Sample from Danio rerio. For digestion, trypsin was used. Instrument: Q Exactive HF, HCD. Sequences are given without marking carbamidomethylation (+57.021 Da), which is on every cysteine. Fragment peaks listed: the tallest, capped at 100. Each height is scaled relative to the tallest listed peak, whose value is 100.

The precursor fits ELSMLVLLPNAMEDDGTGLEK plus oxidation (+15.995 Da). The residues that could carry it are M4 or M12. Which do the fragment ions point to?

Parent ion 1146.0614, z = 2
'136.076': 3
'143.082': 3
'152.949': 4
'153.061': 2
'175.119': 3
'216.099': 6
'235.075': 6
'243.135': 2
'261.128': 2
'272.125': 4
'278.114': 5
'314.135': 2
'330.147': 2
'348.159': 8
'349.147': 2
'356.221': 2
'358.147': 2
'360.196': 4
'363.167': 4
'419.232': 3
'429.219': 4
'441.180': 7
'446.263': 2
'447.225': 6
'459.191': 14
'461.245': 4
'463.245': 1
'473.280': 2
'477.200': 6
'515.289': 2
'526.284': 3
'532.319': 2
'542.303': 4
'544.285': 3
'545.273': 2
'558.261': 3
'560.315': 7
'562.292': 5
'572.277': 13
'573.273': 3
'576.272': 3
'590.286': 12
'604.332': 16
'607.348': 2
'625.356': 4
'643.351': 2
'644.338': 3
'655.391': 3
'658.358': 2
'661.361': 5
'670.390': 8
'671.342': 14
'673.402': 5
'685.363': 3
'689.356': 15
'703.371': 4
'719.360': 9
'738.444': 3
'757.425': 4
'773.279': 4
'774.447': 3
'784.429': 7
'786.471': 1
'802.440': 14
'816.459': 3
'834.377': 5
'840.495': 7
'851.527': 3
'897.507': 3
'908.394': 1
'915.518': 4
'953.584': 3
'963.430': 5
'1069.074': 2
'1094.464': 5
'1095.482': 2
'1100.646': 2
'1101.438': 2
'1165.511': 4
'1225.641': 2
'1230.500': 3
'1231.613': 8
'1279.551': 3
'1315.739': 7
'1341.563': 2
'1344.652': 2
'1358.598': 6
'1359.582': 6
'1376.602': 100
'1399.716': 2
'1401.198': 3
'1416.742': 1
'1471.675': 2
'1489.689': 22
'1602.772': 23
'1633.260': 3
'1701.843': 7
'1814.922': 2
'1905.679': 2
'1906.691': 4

ELSM(+15.99)LVLLPNAMEDDGTGLEK, modified at M4. The ion evidence from y13 at 1376.602, y14 at 1489.689 and y15 at 1602.772 matches a modified M4 and not a modification on M12.

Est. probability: 0.99
Labelled peaks:
* 446.263 = y4
* 604.332 = y6
* 719.360 = y7
* 963.430 = y9
* 1094.464 = y10
* 1165.511 = y11
* 1279.551 = y12
* 1376.602 = y13
* 1489.689 = y14
* 1602.772 = y15
* 1701.843 = y16
* 1814.922 = y17
* 243.135 = b2
* 477.200 = b4
* 590.286 = b5
* 689.356 = b6
* 802.440 = b7
* 915.518 = b8
* 1358.598 = y13-H2O
* 1359.582 = y13-NH3
* 1471.675 = y14-H2O
* 459.191 = b4-H2O
* 572.277 = b5-H2O
* 625.356 = b6-CH4SO
* 671.342 = b6-H2O
* 738.444 = b7-CH4SO
* 784.429 = b7-H2O
* 851.527 = b8-CH4SO
* 897.507 = b8-H2O
* 562.292 = a5
* 661.361 = a6
* 774.447 = a7
* 216.099 = int(GTG)
* 235.075 = int(SM(+15.99))
* 261.128 = int(M(+15.99)L)
* 330.147 = int(LSM(+15.99)-H2O)
* 348.159 = int(LSM(+15.99))
* 360.196 = int(M(+15.99)LV)
* 447.225 = int(SM(+15.99)LV)
* 461.245 = int(LSM(+15.99)L)
* 473.280 = int(M(+15.99)LVL)